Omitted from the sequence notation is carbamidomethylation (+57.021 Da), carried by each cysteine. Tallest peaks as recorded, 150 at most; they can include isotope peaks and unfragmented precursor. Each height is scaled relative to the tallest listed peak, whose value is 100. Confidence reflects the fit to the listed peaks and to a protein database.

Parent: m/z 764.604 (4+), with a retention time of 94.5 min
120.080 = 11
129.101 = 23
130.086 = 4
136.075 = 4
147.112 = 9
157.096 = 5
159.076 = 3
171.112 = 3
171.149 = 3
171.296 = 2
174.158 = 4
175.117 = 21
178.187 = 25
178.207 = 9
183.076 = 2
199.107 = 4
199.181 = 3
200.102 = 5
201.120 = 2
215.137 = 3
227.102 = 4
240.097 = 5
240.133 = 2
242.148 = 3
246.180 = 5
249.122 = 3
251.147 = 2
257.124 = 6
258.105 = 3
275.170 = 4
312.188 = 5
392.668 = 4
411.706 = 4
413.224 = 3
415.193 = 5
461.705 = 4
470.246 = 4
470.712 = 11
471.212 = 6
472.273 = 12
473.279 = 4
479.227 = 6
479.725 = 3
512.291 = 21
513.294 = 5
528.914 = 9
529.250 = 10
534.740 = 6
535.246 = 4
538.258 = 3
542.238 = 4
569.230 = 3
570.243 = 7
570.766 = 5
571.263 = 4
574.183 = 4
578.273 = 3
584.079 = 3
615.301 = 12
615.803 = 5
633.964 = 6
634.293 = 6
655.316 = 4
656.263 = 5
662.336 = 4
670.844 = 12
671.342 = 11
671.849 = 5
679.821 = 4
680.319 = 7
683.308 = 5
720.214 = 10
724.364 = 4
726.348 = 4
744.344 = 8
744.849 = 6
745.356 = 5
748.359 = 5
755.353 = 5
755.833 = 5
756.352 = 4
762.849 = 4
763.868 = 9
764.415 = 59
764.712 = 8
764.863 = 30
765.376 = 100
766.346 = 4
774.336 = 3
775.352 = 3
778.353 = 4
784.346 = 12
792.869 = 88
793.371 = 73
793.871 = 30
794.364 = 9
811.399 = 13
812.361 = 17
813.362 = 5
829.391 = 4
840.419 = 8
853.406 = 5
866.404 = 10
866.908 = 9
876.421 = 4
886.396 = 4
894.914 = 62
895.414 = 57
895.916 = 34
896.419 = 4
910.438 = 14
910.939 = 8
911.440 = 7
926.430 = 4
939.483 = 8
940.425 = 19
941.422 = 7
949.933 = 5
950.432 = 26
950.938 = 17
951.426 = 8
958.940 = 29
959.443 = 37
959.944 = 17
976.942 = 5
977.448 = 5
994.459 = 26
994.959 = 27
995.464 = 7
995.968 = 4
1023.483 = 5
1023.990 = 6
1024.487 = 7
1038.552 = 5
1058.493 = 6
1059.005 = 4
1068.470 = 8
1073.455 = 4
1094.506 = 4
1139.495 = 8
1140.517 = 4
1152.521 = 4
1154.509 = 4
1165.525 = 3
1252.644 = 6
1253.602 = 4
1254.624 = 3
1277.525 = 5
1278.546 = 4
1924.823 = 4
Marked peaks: immonium F (120.08), a2+ (129.10), b2+ (157.10), y1+ (175.12), internal PE-CO (199.11), internal QA (200.10), internal VT (201.12), internal PE (227.10), internal EQ-H2O (240.10), b3-CH4SO+ (240.13), internal HL (251.15), internal QQ (257.12), internal EQ (258.11), y3+ (413.22), b8-H2O++ (461.71), b8++ (470.71), b8++ isotope (471.21), y4+ (512.29), y4+ isotope (513.29), y13+++ (528.91), y13+++ isotope (529.25), b9++ (534.74), b9++ isotope (535.25), y10++ (615.30), y10++ isotope (615.80), a6+ (655.32), y11++ (679.82), y11++ isotope (680.32), b6+ (683.31), y6+ (724.36), y12++ (744.34), y12++ isotope (744.85), y12++ 2nd isotope (745.36), b7-CH4SO+ (748.36), internal PEEFRD (774.34), y13-NH3++ (784.35), y13++ (792.87), y13++ isotope (793.37), y13++ 2nd isotope (793.87), y7+ (811.40), b7+ (812.36), b7+ isotope (813.36), y21+++ (829.39), y14++ (866.40), y14++ isotope (866.91), b8-CH4SO+ (876.42), y15-NH3++ (886.40), y15++ (894.91), y15++ isotope (895.41), y15++ 2nd isotope (895.92), y15++ 3rd isotope (896.42), y8+ (926.43), b8+ (940.43), b8+ isotope (941.42), y16-H2O++ (949.93), y16-NH3++ (950.43), y16-NH3++ isotope (950.94), y16++ (958.94), y16++ isotope (959.44), y16++ 2nd isotope (959.94), y17++ (994.46), y17++ isotope (994.96), y17++ 2nd isotope (995.46), y17++ 3rd isotope (995.97), y18++ (1058.49), b9+ (1068.47), b10+ (1139.50)
Top hit: GVM[+15.9949]EHLEQQAQGFPEEFRDSPDVTHR (confident)
Monoisotopic mass: 3054.3890 Da; Matched intensity: 59%; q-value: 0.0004; Protein match: Spectrin beta chain, erythrocytic (SPTB, P11277); Protein positions: 797-822; Neutral mass: 3054.387 Da

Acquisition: Source organism: Homo sapiens. Recorded for this sample: material: hemodialysis membrane eluate; clinical group: end stage renal disease; treatment: hemodialysis; extract: chaotropic buffer elution; method: Orbitrap Fusion Lumos. The peptides come from proteins digested with trypsin. Fragmentation technique: HCD.